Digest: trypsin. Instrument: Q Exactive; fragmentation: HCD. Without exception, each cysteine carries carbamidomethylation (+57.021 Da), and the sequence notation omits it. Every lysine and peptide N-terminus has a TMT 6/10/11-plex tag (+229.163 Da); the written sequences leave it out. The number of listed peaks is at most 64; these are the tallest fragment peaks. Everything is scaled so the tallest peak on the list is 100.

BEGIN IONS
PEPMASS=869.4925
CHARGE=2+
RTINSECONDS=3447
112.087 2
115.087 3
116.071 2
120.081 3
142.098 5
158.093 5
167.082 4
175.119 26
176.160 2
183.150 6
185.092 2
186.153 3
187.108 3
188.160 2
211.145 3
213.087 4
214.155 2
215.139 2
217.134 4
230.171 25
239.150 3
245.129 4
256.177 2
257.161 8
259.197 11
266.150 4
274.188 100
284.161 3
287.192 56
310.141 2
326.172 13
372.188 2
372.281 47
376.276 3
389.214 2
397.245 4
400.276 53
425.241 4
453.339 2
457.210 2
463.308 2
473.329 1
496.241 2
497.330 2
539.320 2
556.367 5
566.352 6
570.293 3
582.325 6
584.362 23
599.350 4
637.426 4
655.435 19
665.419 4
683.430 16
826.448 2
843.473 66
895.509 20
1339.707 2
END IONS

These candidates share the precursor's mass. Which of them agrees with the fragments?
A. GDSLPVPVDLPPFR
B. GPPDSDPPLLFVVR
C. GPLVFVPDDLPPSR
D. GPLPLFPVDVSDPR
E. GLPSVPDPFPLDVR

GLPSVPDPFPLDVR, listed as E.

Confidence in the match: 99%
Interpreted peaks:
| m/z | ion |
|---|---|
| 274.19 | y2 |
| 843.47 | y7 |
| 287.19 | b1 |
| 400.28 | b2 |
| 372.28 | a2 |
| 175.12 | y1 |
| 230.17 | whole tag |
| 584.36 | b4 |
| 895.51 | b7 |
| 655.44 | a5 |
| 683.43 | b5 |
| 326.17 | int. PLD |
| 259.20 | a1 |
| 257.16 | y2-NH3 |
| 566.35 | b4-H2O |
| 582.33 | y5-NH3 |
| 183.15 | int. LP-CO |
| 556.37 | a4 |
| 158.09 | y1-NH3 |
| 213.09 | int. PD |
| 397.25 | int. LPSV |
| 167.08 | int. PS-H2O |
| 217.13 | int. PF-CO |
| 599.35 | y5 |
| 266.15 | int. PSV-H2O |
| 245.13 | int. PF |
| 425.24 | int. PLDV |
| 665.42 | b5-H2O |
| 211.15 | int. LP |
| 120.08 | imm F |
| 187.11 | int. SV |
| 284.16 | int. PSV |
| 570.29 | int. PFPLD |
| 826.45 | y7-NH3 |
| 389.21 | y3 |
| 185.09 | int. PS |
| 497.33 | b3 |
| 496.24 | int. PSVPD |
| 372.19 | y3-NH3 |
| 256.18 | y2-H2O |
| 310.14 | int. PDP |
| 457.21 | int. PDPF |
| 112.09 | imm R-NH3 |